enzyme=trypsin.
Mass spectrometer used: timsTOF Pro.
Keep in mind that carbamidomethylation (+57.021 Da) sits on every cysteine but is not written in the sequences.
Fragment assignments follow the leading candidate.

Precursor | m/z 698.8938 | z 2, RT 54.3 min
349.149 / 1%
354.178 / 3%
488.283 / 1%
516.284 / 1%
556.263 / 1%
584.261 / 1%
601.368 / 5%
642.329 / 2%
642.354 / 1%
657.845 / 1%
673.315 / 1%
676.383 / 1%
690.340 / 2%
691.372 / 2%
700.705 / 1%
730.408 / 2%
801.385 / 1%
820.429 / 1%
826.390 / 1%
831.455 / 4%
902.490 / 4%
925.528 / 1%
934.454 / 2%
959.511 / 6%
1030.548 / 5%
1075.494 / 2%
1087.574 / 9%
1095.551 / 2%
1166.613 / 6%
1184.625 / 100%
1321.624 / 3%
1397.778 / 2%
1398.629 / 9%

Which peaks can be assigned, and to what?
y_4: 488.28
y_5: 601.37
y_6: 730.41
y_7: 831.46
y_8: 902.49
y_9: 959.51
y_10: 1030.55
y_11: 1087.57
y_12: 1184.63
y_13^2: 642.35
y_12-H2O: 1166.61
int(PGAGA): 354.18

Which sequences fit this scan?
LVPGAGATEIELAR [0.99]

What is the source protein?
T-complex protein 1 subunit theta (A0A8C7SI01, Oncorhynchus mykiss), residues 456 to 469 (other genes whose proteins hold it: 7).

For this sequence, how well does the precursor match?
Error in ppm: +0.6 (calculated m/z 698.8934).

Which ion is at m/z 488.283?
The ion y_4 accounts for m/z 488.283: the last 4 residues (ELAR), charge 1+.